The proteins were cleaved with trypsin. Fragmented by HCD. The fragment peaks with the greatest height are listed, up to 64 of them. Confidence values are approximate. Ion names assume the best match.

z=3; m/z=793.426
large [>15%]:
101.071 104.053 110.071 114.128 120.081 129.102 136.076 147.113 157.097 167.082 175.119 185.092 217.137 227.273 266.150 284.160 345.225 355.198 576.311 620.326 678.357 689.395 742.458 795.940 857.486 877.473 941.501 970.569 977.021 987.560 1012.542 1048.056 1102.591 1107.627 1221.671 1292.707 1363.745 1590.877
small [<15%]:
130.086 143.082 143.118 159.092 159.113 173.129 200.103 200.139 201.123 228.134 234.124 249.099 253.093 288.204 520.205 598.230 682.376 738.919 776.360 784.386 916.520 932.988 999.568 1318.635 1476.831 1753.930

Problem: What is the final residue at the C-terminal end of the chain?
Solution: Residue: arginine (R).

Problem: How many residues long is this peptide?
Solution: 22 residues.

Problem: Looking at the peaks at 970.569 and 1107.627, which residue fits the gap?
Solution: The match is histidine (H): gap 137.058, residue mass 137.059.

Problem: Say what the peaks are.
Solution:
| m/z | ion |
|---|---|
| 175.119 | y1 |
| 288.204 | y2 |
| 742.458 | y6 |
| 857.486 | y7 |
| 970.569 | y8 |
| 1107.627 | y9 |
| 1221.671 | y10 |
| 1292.707 | y11 |
| 1363.745 | y12 |
| 682.376 | y12^2 |
| 1476.831 | y13 |
| 738.919 | y13^2 |
| 1590.877 | y14 |
| 795.940 | y14^2 |
| 1753.930 | y15 |
| 877.473 | y15^2 |
| 941.501 | y16^2 |
| 977.021 | y17^2 |
| 1012.542 | y18^2 |
| 1048.056 | y19^2 |
| 185.092 | b2 |
| 284.160 | b3 |
| 355.198 | b4 |
| 932.988 | y16-17^2 |
| 167.082 | b2-18 |
| 266.150 | b3-18 |
| 157.097 | a2 |
| 143.082 | internal AA |
| 200.103 | internal AQ |
| 200.139 | internal NI-28 |
| 228.134 | internal NI |
| 101.071 | Imm-Q |
| 110.071 | Imm-H |
| 136.076 | Imm-Y |

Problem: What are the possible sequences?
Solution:
1. PSVAAAQYNIAANHIDNVQIIR (confidence 0.99)

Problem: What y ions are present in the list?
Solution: y1, y2, y6, y7, y8, y9, y10, y11, y12, y13, y14, y15, y16, y17, y18 and y19.

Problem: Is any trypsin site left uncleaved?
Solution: No missed cleavages.

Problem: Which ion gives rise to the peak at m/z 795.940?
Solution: The identity of the m/z 795.940 peak is y14^2: the last 14 residues (NIAANHIDNVQIIR), charge 2+.